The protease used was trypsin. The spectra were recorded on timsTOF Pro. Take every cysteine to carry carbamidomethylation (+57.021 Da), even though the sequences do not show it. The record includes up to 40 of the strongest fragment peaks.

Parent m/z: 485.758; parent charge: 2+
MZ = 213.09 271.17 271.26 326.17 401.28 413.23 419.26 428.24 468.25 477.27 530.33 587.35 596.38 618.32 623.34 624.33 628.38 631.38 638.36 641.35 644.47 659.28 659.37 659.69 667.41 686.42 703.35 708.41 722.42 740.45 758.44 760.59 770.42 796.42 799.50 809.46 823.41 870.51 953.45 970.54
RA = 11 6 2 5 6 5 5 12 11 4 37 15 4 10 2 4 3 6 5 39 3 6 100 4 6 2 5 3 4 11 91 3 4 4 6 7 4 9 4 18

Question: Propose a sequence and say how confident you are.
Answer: DPVEEIIR, 99%

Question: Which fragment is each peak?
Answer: b2 (213.09), y2-NH3 (271.17), y3 (401.28), y7²⁺ (428.24), y4 (530.33), y5-H2O (641.35), y5 (659.37), y6 (758.44), b7 (796.42)

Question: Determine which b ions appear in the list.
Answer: b2 and b7.